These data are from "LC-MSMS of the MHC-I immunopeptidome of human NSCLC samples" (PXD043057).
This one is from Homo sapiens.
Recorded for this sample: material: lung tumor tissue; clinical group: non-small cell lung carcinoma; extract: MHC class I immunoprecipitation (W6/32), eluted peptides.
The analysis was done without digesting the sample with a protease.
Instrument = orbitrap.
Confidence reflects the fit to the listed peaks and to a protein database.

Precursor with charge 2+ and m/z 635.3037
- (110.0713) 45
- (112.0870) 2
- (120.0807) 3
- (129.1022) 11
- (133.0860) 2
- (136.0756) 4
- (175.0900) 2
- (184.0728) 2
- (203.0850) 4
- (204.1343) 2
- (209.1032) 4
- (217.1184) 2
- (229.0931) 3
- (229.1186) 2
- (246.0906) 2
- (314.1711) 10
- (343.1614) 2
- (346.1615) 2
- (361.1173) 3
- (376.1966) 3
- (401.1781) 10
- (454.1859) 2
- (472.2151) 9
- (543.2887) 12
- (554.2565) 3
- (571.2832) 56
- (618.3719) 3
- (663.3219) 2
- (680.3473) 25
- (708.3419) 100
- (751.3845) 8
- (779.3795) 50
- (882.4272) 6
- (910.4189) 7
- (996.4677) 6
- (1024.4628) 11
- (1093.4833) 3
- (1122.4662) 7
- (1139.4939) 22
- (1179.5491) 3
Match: REDAVHAMNNL (prob. 99%)
Modified residues: none
Calculated monoisotopic mass: 1268.5932 Da
Error: -0.3 ppm
Bond coverage: 7 of 10
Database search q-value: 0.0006
Protein: RNA-binding protein 47 (RBM47, A0AV96)
Precursor neutral mass: 1268.593 Da
Fragment annotation:
- (110.0713) 45 <imm(H)>
- (112.0870) 2 <imm(R-NH3)>
- (120.0807) 3 <none>
- (129.1022) 11 <none>
- (133.0860) 2 <none>
- (136.0756) 4 <none>
- (175.0900) 2 <AM-CO internal>
- (184.0728) 2 <none>
- (203.0850) 4 <AM internal>
- (204.1343) 2 <none>
- (209.1032) 4 <HA internal>
- (217.1184) 2 <none>
- (229.0931) 3 <NN internal>
- (229.1186) 2 <y2-NH3>
- (246.0906) 2 <MN internal>
- (314.1711) 10 <none>
- (343.1614) 2 <y3-NH3>
- (346.1615) 2 <b6-NH3(2+)>
- (361.1173) 3 <none>
- (376.1966) 3 <none>
- (401.1781) 10 <b3>
- (454.1859) 2 <HAMN internal>
- (472.2151) 9 <b4>
- (543.2887) 12 <a5>
- (554.2565) 3 <b5-NH3>
- (571.2832) 56 <b5>
- (618.3719) 3 <none>
- (663.3219) 2 <none>
- (680.3473) 25 <a6>
- (708.3419) 100 <b6>
- (751.3845) 8 <a7>
- (779.3795) 50 <b7>
- (882.4272) 6 <a8>
- (910.4189) 7 <b8>
- (996.4677) 6 <a9>
- (1024.4628) 11 <b9>
- (1093.4833) 3 <none>
- (1122.4662) 7 <none>
- (1139.4939) 22 <none>
- (1179.5491) 3 <none>